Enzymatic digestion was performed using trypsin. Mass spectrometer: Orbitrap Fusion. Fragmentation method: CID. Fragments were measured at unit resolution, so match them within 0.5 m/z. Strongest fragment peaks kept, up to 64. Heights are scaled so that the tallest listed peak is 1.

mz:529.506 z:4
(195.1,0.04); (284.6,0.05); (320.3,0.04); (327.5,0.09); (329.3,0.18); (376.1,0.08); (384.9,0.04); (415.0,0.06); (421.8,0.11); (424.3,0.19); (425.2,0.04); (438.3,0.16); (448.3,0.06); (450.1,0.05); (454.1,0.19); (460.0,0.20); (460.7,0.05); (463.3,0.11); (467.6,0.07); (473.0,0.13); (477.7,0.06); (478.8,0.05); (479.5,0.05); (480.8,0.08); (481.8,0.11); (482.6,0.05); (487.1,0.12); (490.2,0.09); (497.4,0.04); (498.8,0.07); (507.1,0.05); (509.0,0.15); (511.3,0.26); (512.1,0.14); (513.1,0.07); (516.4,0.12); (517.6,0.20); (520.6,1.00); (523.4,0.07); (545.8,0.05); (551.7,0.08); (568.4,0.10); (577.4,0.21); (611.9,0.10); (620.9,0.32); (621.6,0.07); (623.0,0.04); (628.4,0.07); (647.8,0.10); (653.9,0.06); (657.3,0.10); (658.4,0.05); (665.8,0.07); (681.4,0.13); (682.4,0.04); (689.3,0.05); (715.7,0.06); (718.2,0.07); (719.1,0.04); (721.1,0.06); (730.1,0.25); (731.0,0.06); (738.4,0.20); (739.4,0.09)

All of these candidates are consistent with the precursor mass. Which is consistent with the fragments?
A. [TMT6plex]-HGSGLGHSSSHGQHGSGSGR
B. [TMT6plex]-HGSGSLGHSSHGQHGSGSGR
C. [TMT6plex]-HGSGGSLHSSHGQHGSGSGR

A. Matches among the b and y ions: 30 for A, 25 for B and 24 for C.

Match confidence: 99%
Fragment ions: y5 at 463.3; y7 at 657.3; y7++ at 329.3; y9++ at 421.8; y10++ at 490.2; y10+++ at 327.5; y12++ at 577.4; y13++ at 620.9; y14++ at 689.3; b2 at 424.3; b3 at 511.3; b5 at 681.4; b6 at 738.4; b7++ at 438.3; b13++ at 730.1; b4 or y12-H2O++ at 568.4; b2 iso1 at 425.2; y7 iso1 at 658.4; b5 iso1 at 682.4; b6 iso1 at 739.4